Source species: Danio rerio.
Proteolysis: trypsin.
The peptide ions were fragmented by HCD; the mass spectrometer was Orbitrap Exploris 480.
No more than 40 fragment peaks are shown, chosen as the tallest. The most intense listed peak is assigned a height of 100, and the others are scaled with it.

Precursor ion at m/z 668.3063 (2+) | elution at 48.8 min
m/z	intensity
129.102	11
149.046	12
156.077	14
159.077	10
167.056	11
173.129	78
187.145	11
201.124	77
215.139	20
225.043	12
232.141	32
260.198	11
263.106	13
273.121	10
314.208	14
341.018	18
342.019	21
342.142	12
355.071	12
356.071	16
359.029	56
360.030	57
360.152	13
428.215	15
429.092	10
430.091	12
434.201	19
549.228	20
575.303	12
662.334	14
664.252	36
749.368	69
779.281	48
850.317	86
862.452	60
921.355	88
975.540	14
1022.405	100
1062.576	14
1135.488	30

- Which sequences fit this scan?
  SLLTAADDDSDGR
Certainty: 0.99

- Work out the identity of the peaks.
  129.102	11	n/a
149.046	12	n/a
156.077	14	n/a
159.077	10	n/a
167.056	11	n/a
173.129	78	a2
187.145	11	int. LT-CO
201.124	77	b2
215.139	20	int. LT
225.043	12	n/a
232.141	32	y2
260.198	11	n/a
263.106	13	n/a
273.121	10	n/a
314.208	14	b3
341.018	18	n/a
342.019	21	n/a
342.142	12	n/a
355.071	12	n/a
356.071	16	n/a
359.029	56	n/a
360.030	57	n/a
360.152	13	n/a
428.215	15	n/a
429.092	10	n/a
430.091	12	n/a
434.201	19	y4
549.228	20	y5
575.303	12	n/a
662.334	14	n/a
664.252	36	y6
749.368	69	n/a
779.281	48	y7
850.317	86	y8
862.452	60	n/a
921.355	88	y9
975.540	14	n/a
1022.405	100	y10
1062.576	14	n/a
1135.488	30	y11